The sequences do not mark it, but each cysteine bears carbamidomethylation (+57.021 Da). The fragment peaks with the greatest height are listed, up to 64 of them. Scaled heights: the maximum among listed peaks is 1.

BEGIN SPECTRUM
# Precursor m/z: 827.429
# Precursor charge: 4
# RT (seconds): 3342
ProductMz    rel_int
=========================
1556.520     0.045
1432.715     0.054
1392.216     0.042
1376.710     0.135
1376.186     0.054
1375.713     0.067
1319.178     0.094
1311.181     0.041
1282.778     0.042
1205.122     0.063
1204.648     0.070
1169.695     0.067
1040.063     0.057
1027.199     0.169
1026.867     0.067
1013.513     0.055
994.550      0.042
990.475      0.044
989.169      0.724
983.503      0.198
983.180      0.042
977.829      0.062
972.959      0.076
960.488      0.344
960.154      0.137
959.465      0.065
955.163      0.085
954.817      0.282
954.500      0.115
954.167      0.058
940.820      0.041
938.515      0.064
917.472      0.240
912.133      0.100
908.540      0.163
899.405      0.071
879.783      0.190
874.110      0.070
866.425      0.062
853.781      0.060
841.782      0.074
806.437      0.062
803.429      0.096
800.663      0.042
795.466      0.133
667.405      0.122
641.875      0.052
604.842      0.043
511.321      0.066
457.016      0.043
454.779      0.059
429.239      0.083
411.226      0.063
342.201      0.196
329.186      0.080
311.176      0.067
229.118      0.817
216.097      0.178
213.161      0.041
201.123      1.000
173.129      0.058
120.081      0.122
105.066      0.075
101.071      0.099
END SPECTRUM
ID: DLLSQLDDQYSRFSLENNFLLQHNIRK 0.90
Mods: none | Elemental formula: C146H228N42O46 | Share of listed intensity explained: 65% | Backbone bonds with an ion: 10 of 26 | Taxon: Homo sapiens | Precursor neutral mass: 3305.687 Da | Residues whose order the peaks leave open: D1-L2, D7-N17, N18-F19, H23-K27
Matched peaks: 201.123: a2; 229.118: b2; 989.169: y24^3+; 960.488: y23^3+ isotope; 917.472: y22^3+; 342.201: b3; 879.783: y21^3+; 216.097: int. SQ; 1027.199: y25^3+ isotope; 908.540: y7; 960.154: y23^3+; 795.466: y6; 667.405: y5; 120.081: imm. F; 101.071: imm. Q; 1319.178: y21^2+; 429.239: b4; 329.186: int. LSQ; 1375.713: y22^2+; 1026.867: y25^3+; 511.321: y8^2+; 411.226: b4-18; 454.779: y7^2+; 641.875: y10^2+

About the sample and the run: Derived from Homo sapiens. Ion dissociation was performed by HCD.